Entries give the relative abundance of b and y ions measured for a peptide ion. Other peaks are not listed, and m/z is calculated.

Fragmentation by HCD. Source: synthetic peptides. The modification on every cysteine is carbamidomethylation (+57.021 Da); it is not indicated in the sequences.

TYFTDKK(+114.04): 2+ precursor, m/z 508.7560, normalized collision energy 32
m=261.156 h=0.100 "y1", m=265.118 h=0.360 "b2", m=376.701 h=0.020 "y5++", m=389.251 h=0.220 "y2", m=412.187 h=0.020 "b3", m=504.278 h=0.190 "y3",
m=605.325 h=0.410 "y4", m=752.394 h=1.000 "y5", m=915.457 h=0.040 "y6"

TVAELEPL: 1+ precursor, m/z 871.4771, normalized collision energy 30
m=132.102 h=0.150 "y1", m=201.123 h=0.290 "b2", m=229.155 h=1.000 "y2", m=272.160 h=0.310 "b3", m=401.203 h=0.840 "b4", m=514.287 h=0.270 "b5",
m=643.330 h=0.210 "b6"

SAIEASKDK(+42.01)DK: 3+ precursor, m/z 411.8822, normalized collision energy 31
m=147.113 h=0.480 "y1", m=159.076 h=0.510 "b2", m=262.140 h=0.180 "y2", m=272.160 h=0.050 "b3", m=338.187 h=0.140 "y5++", m=381.703 h=0.290 "y6++",
m=417.222 h=0.640 "y7++", m=432.245 h=0.370 "y3", m=481.743 h=0.580 "y8++", m=538.285 h=0.490 "y9++", m=547.272 h=0.640 "y4", m=573.804 h=0.160 "y10++",
m=675.367 h=0.270 "y5", m=762.399 h=0.600 "y6", m=833.436 h=1.000 "y7", m=962.479 h=0.440 "y8"

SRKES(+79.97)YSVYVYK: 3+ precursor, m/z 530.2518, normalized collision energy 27
m=147.113 h=0.500 "y1", m=310.176 h=0.510 "y2", m=334.642 h=0.040 "b5++", m=379.708 h=0.070 "y6++", m=409.245 h=0.250 "y3", m=416.173 h=0.060 "b6++",
m=461.239 h=0.050 "y7++", m=509.224 h=0.040 "b8++", m=572.308 h=0.910 "y4", m=590.755 h=0.130 "b9++", m=640.290 h=0.070 "b10++", m=671.376 h=0.510 "y5",
m=758.408 h=1.000 "y6", m=921.472 h=0.100 "y7"

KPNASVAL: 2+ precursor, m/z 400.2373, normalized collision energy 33
m=132.102 h=1.000 "y1", m=203.139 h=0.370 "y2", m=226.155 h=0.080 "b2", m=249.637 h=0.020 "b5++", m=340.198 h=0.040 "b3", m=411.235 h=0.120 "b4",
m=498.267 h=0.360 "b5", m=597.336 h=0.850 "b6", m=668.373 h=0.410 "b7"

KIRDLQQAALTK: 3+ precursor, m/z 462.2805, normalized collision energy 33
m=147.113 h=0.873 "y1", m=242.186 h=0.051 "b2", m=248.160 h=1.000 "y2", m=257.161 h=0.127 "b4++", m=313.703 h=0.278 "b5++", m=361.245 h=0.342 "y3",
m=377.732 h=0.203 "b6++", m=432.282 h=0.367 "y4", m=441.761 h=0.177 "b7++", m=477.280 h=0.418 "b8++", m=503.319 h=0.570 "y5", m=512.799 h=0.405 "b9++",
m=513.314 h=0.392 "b4", m=569.341 h=0.076 "b10++", m=572.328 h=0.228 "y10++", m=619.864 h=0.051 "b11++", m=626.398 h=0.291 "b5", m=628.870 h=0.494 "y11++",
m=631.377 h=0.354 "y6", m=754.457 h=0.380 "b6", m=759.436 h=0.063 "y7", m=882.516 h=0.076 "b7", m=1024.590 h=0.165 "b9"